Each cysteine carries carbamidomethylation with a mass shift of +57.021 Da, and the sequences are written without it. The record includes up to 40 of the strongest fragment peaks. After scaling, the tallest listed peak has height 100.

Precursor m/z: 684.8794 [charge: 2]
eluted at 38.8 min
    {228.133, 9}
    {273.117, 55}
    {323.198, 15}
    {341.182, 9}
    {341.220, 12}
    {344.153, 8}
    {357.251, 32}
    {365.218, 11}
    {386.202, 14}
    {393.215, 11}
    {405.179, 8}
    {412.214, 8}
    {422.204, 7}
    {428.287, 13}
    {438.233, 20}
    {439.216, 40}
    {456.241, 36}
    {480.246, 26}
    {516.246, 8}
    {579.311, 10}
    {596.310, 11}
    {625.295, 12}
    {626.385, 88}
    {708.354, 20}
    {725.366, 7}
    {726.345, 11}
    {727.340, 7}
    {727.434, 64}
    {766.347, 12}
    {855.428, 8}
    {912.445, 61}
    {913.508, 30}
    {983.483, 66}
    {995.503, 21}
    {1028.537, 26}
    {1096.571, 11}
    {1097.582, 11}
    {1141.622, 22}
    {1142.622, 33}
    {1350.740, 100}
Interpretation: QVLDWTPTAPLK (secure)
Modified residues: none
Chemical formula: C64H101N15O18
Calculated monoisotopic mass: 1367.7449 Da
Precursor error: -0.5 ppm
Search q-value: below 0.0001
Source protein: dTDP-glucose 4,6-dehydratase (CCNA_01204, A0A0H3C7D3)
Order taken from the database: Q1-V2, P7-T8, P10-K12
Ion assignments: y3 +PLK = 357.25, y4 +A = 428.29, y6 +PT = 626.39, y7 +T = 727.43, y8 +W = 913.51, y9 +D = 1028.54, y10 +L = 1141.62, b2 +QV = 228.13, b3 +L = 341.22, b4 +D = 456.24, b4-H2O = 438.23, b4-NH3 = 439.22, b5-NH3 = 625.30, b6-H2O = 725.37, b6-NH3 = 726.35, int LDWT = 516.25
Probably co-isolated: SGQLAGFEVDFAK, 2+, precursor 684.84. Ions: b3 = 273.12, y3 = 365.22, b4 = 386.20, y4 = 480.25, y5 = 579.31, y6 = 708.35, y7 = 855.43, y8 = 912.45, y9 = 983.48, y10 = 1096.57

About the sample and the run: Biological source: Caulobacter vibrioides NA1000. Conditions of this sample: strain: NA1000; material: whole cells. Enzyme used for proteolysis: trypsin. The instrument was timsTOF Pro.